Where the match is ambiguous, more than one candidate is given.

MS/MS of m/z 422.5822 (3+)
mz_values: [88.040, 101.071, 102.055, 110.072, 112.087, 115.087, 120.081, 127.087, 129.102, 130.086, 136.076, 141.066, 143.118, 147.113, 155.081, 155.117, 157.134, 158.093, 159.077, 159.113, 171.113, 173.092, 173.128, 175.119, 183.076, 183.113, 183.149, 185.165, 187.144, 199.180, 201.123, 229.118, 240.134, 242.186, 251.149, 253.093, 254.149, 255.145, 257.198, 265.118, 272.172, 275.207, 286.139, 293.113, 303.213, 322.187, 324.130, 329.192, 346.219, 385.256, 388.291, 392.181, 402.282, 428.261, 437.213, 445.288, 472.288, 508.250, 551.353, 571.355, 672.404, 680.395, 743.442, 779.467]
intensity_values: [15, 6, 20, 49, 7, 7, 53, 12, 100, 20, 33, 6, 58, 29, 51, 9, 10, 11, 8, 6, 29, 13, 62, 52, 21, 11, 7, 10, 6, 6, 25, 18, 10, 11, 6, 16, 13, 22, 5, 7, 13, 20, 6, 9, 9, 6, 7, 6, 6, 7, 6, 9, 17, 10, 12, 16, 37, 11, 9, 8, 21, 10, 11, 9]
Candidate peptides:
- ALHDALSIVK(+43.01)R, probability 75%
Observed mass: 1264.725 Da
Ions assigned:
| m/z | ion |
|---|---|
| 175.12 | y1 |
| 346.22 | y2 |
| 445.29 | y3 |
| 322.19 | b3 |
| 437.21 | b4 |
| 508.25 | b5 |
| 158.09 | y1-17 |
| 329.19 | y2-17 |
| 428.26 | y3-17 |
| 157.13 | a2 |
| 88.04 | imm(D) |
| 110.07 | imm(H) |
| 112.09 | imm(R-17) |

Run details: Protease: trypsin. Fragment ions were generated by HCD.